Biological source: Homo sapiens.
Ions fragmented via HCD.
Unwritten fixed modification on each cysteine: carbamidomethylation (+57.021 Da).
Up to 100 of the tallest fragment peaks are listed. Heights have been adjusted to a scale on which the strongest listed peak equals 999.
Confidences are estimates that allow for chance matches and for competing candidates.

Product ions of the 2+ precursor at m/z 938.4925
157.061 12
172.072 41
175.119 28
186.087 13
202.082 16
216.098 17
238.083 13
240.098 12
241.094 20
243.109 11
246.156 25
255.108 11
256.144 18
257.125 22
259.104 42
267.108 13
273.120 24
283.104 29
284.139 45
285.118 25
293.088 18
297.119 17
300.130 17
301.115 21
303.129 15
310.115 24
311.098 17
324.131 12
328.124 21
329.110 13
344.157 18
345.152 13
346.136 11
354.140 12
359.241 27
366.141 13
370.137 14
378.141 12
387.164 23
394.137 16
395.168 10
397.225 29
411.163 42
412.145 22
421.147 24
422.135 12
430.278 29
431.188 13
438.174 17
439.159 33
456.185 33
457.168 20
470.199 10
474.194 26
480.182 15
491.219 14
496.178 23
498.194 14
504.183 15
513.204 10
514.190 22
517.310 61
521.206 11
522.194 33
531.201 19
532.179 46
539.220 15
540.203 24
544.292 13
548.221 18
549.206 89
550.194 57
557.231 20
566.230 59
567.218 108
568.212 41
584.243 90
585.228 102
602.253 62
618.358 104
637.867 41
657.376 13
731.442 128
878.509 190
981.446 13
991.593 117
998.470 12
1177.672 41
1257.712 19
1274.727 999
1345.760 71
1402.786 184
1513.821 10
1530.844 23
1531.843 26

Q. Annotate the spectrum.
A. 1274.727 (y11); 878.509 (y8); 1402.786 (y13); 731.442 (y7); 991.593 (y9); 618.358 (y6); 585.228 (b7-NH3); 584.243 (b7-H2O); 1345.760 (y12); 602.253 (b7); 517.310 (y5); 284.139 (internal PW); 259.104 (b3); 172.072 (b2); 1177.672 (y10); 637.867 (y11²⁺); 456.185 (b5-H2O); 430.278 (y4); 397.225 (internal PWL); 175.119 (y1); 359.241 (y3); 1531.843 (y14 M+1); 474.194 (b5); 285.118 (internal SSQ-H2O); 246.156 (y2); 273.120 (internal SQG); 1530.844 (y14); 514.190 (b6-NH3); 257.125 (internal QGA); 328.124 (b4-H2O); 457.168 (b5-NH3); 241.094 (b3-H2O); 344.157 (internal SQGA); 256.144 (internal PW-CO); 216.098 (internal SQ); 202.082 (internal NS); 303.129 (internal SSQ); 544.292 (internal PWLF); 981.446 (b10-NH3); 329.110 (b4-NH3); 186.087 (internal QG); 657.376 (internal PWLFL); 998.470 (b10); 346.136 (b4); 255.108 (internal SQG-H2O); 513.204 (b6-H2O); 1513.821 (y14-NH3)

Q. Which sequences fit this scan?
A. GNSSQGAPWLFLTSALAR - 0.99

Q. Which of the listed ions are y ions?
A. y1, y2, y3, y4, y5, y6, y7, y8, y9, y10, y11, y12, y13 and y14.